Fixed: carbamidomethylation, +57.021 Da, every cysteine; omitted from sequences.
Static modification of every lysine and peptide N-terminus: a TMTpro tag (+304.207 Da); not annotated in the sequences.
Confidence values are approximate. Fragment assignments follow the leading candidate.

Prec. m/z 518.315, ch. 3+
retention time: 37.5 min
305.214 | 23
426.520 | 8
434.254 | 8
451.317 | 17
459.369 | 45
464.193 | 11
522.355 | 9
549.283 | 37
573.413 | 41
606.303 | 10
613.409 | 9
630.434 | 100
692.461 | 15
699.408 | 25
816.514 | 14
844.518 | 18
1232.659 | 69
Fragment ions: y1 451.317, y2 522.355, y4 692.461, b1 434.254, b2 549.283, b3 606.303, tag ion 305.214
Candidates, best first:
  EDGVRGLAK, probability 99%
Mods: only the fixed ones | Share of listed intensity explained: 26% | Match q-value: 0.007 | Organism: Homo sapiens | Precursor neutral mass: 1551.923 Da | Order not fixed by the main ion series: V4-R5, G6-L7

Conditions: Sample organism: Homo sapiens. Sample details: run type: fraction series; extract: whole proteome (no phospho-enrichment); tmt channels: vehicle (DMSO) or ALK inhibitor (AL1), monoculture or coculture with fibroblasts, 4 replicates each; fraction: 14. Digest: trypsin. Acquisition instrument: Q Exactive.